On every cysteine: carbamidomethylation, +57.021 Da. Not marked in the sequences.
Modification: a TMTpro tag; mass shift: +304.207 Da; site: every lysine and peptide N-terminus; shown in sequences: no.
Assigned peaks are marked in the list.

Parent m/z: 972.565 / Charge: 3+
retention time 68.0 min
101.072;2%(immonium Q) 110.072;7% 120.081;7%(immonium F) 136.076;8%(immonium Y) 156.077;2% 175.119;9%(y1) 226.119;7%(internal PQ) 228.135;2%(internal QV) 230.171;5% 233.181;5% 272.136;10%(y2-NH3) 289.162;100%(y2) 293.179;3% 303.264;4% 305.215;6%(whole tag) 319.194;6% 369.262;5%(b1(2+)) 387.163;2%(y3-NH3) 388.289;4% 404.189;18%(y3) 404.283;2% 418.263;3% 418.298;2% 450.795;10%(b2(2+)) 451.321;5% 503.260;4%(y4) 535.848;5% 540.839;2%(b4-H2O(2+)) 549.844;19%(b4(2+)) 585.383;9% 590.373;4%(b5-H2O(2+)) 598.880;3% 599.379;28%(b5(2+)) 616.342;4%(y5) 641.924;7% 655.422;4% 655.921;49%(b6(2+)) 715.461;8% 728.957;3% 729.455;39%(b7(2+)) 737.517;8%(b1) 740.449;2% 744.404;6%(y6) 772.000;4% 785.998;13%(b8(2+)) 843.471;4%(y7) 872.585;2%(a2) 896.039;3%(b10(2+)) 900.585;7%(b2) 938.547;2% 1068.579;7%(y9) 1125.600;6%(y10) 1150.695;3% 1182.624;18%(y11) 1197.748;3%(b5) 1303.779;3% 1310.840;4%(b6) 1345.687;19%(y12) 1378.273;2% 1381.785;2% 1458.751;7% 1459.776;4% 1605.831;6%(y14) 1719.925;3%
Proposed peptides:
- KYPTVLFIYGGPQVQLVN(deam)NR (0.99)
Elemental formula: C124[13C]14H217N29[15N]4O35
Monoisotopic mass: 2914.6566 Da
Bond coverage: 17 of 19
Taxon: Homo sapiens
Neutral mass: 2914.673 Da
Order not fixed by the main ion series: P3-T4, P12-Q13

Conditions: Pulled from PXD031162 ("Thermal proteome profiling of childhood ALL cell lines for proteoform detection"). organism=Homo sapiens. Cleaved with trypsin. Data were collected with HCD fragmentation on Q Exactive HF.